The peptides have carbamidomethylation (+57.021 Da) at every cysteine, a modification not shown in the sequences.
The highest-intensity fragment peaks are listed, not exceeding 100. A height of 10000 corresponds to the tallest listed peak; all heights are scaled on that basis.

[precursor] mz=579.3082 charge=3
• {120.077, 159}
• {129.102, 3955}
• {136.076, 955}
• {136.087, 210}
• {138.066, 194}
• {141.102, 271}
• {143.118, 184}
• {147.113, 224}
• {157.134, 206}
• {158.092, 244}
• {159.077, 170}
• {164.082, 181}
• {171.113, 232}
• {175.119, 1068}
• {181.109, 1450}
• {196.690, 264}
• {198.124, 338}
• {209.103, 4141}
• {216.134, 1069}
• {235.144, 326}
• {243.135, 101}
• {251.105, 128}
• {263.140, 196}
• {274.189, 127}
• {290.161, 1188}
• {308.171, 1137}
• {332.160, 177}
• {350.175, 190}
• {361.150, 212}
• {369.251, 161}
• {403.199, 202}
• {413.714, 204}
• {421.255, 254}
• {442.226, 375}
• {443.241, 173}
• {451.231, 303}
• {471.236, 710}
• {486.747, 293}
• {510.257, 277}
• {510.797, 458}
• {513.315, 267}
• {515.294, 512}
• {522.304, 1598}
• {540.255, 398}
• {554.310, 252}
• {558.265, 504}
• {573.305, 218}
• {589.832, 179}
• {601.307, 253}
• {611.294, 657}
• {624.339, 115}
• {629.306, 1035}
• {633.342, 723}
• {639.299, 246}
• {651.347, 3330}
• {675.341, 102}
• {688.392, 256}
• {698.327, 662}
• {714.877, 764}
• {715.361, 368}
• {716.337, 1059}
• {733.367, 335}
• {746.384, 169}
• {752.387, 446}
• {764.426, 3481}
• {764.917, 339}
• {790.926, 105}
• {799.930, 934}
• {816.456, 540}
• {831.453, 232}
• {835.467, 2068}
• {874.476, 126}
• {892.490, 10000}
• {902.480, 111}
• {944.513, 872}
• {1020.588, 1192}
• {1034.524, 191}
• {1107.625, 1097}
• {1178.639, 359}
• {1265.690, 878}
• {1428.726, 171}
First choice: HAVYSASKGAIETFVR
How sure: 0.99
PTMs: none | Calculated monoisotopic mass: 1734.9053 Da | Matched intensity: 80% | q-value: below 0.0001 | Neutral mass: 1734.903 Da | Order taken from the database: none
What each peak is: 136.076 imm. Y; 143.118 internal AV-CO; 158.092 y1-NH3; 159.077 internal SA; 171.113 internal AV; 175.119 y1; 181.109 a2; 198.124 internal SK-H2O; 209.103 b2; 216.134 internal SK; 235.144 internal VY-CO; 243.135 internal IE; 251.105 internal YS; 263.140 internal VY; 274.189 y2; 290.161 b3-H2O; 308.171 b3; 413.714 b8-H2O^2; 421.255 y3; 442.226 b9-H2O^2; 443.241 a4; 451.231 b9^2; 471.236 b4; 486.747 b10^2; 510.797 y9^2; 522.304 y4; 540.255 b5-H2O; 554.310 y10^2; 558.265 b5; 573.305 p-H2O^3; 589.832 y11^2; 601.307 a6; 611.294 b6-H2O; 624.339 y12-H2O^2; 629.306 b6; 633.342 y12^2; 651.347 y5; 698.327 b7-H2O; 714.877 y13^2; 716.337 b7; 764.426 y6; 790.926 y15-H2O^2; 799.930 y15^2; 835.467 y7; 874.476 y8-H2O; 892.490 y8; 1020.588 y9; 1107.625 y10; 1178.639 y11; 1265.690 y12

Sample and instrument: Derived from Sordaria macrospora. Digest: trypsin.